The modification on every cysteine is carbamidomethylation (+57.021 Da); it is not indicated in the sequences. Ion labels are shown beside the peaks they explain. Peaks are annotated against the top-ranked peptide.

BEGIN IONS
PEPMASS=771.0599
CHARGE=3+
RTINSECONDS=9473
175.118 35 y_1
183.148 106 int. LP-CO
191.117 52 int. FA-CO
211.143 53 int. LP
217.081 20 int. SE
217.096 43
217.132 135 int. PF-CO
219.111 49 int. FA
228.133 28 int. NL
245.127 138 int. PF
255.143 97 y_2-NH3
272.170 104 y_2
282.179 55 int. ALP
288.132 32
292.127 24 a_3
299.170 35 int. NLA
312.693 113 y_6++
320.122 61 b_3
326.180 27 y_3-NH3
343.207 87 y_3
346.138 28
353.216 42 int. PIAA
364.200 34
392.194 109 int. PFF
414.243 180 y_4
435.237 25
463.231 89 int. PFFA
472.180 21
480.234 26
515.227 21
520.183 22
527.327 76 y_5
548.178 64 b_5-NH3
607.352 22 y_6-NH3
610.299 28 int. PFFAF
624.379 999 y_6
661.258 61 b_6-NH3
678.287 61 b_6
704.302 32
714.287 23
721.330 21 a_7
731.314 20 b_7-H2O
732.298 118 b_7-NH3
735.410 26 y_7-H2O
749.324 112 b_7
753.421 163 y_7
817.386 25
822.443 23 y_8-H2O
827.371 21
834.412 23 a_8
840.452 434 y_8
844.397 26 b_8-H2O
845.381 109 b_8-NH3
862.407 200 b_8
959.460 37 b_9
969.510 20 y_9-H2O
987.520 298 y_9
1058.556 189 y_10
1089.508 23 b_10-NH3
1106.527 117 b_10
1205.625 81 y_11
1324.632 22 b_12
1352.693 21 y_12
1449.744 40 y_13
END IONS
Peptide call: N[Deamidated]GFMNLALPFFAFSEPIAAPR
How sure: probable, 85%
Competing matches: something unlisted [unlikely, 15%]
Modifications: deamidation on N1
Formula: C110H159N25O28S
Monoisotopic mass: 2310.1507 Da
Intensity explained: 93%
Backbone bonds with an ion: 16 of 20
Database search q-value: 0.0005
Protein match: E1 ubiquitin-activating enzyme (uba1, A0A671UQN0)
Position in protein: 956-976
Species: Sparus aurata
Order not fixed by the main ion series: N1-F3, M4-L6

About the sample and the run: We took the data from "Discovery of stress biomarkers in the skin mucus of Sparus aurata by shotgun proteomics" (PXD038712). Origin (species): Sparus aurata. Recorded for this sample: material: skin mucus; treatment: hypoxia. Proteolysis: trypsin. MS/MS acquired on Q Exactive.